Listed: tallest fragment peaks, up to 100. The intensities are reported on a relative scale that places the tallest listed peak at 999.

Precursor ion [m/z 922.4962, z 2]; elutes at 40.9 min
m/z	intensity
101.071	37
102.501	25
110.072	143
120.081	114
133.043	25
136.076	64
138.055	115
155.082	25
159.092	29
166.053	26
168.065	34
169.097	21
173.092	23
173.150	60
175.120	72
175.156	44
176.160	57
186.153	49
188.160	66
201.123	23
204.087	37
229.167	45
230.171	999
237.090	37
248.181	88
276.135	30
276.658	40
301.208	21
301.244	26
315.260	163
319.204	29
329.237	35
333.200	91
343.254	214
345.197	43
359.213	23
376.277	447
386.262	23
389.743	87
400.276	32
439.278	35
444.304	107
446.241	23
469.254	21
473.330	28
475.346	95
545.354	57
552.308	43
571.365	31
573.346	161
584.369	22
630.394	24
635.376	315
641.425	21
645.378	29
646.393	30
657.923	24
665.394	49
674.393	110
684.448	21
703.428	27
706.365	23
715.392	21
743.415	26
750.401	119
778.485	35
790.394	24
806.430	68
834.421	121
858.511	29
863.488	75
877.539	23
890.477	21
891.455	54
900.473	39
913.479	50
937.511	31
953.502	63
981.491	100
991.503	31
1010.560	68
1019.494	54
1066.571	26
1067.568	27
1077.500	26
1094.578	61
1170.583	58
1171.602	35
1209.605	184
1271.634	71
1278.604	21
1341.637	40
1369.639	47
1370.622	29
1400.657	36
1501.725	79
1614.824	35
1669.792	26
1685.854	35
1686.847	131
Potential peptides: {"[TMT6plex]-LTETC[Carbamidomethyl]FLDC[Carbamidomethyl]VK[TMT6plex]": "90%"}
Explained intensity: 58%
Bonds covered: 10 of 10
Organism: Homo sapiens
Precursor neutral mass: 1842.978 Da
Labelled peaks: [(120.081, "imm(F)"), (133.043, "imm(C(cam))"), (230.171, "whole tag"), (315.260, "a1"), (343.254, "b1"), (376.277, "y1"), (444.304, "b2"), (475.346, "y2"), (545.354, "a3"), (573.346, "b3"), (635.376, "y3"), (674.393, "b4"), (750.401, "y4"), (806.430, "a5"), (834.421, "b5"), (863.488, "y5"), (913.479, "precursor-H2O²⁺"), (953.502, "a6"), (981.491, "b6"), (1010.560, "y6"), (1094.578, "b7"), (1170.583, "y7"), (1209.605, "b8"), (1271.634, "y8"), (1341.637, "a9"), (1369.639, "b9"), (1501.725, "y10")]

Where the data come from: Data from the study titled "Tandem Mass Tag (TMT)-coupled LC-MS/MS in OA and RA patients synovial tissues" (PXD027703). Taxon: Homo sapiens. Protein digestion was performed with trypsin. Measured on Q Exactive (HCD).